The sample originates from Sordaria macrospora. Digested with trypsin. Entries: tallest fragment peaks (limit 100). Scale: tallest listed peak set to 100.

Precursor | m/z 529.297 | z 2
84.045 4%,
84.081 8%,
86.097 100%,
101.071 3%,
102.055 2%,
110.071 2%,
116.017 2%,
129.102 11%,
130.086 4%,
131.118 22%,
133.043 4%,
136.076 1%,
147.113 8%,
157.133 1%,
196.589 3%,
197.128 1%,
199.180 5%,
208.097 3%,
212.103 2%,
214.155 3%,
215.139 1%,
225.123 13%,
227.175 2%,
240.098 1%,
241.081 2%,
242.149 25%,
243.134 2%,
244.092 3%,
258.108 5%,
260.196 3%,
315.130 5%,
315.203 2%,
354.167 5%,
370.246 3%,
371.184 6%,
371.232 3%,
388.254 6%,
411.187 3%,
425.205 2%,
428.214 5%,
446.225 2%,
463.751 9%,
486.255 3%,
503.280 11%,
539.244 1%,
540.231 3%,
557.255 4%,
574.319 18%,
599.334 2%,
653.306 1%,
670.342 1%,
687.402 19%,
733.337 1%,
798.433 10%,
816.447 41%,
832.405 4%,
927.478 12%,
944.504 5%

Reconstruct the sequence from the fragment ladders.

Precursor m/z 529.297 at 2+ works out to 1056.579 Da neutral mass.

From the C-terminus, the y series, with water plus one proton (19.018) as its origin:
y1 147.113: +128.095 = K
y2 260.196: +113.083 = L/I
y3 388.254: +128.058 = Q
y4 503.280: +115.026 = D
y5 574.319: +71.039 = A
y6 687.402: +113.083 = L/I
y7 816.447: +129.045 = E
y8 944.504: +128.057 = Q
Step from the final y ion to the whole peptide (MH+): 113.08 = L/I

Beginning at a proton (1.007), read the b ions from the N-terminus:
b2 242.149: +241.142 = a gap consistent with L/I + Q
b ion 670.342: +428.193 = a gap that this step does not resolve
The last b ion falls 369.23 short of MH+ minus water, which corresponds to a gap that this step does not resolve

Match = IQELADQIK, mass (calc.) = 1056.582 Da. These steps cannot tell L from I.

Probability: 99%
Fragment assignments: 147.113: y1, 260.196: y2, 388.254: y3, 503.280: y4, 574.319: y5, 687.402: y6, 816.447: y7, 944.504: y8, 242.149: b2, 670.342: b6, 129.102: y1-H2O, 130.086: y1-NH3, 370.246: y3-H2O, 371.232: y3-NH3, 486.255: y4-NH3, 798.433: y7-H2O, 927.478: y8-NH3, 463.751: y8-H2O++, 225.123: b2-NH3, 354.167: b3-NH3, 653.306: b6-NH3, 214.155: a2, 215.139: internal EL-CO, 240.098: internal QE-H2O, 243.134: internal EL, 244.092: internal DQ, 258.108: internal QE, 315.130: internal ADQ, 428.214: internal LADQ, 84.045: Imm-E-H2O, 84.081: Imm-K-NH3, 86.097: Imm-L/I, 101.071: Imm-Q, 102.055: Imm-E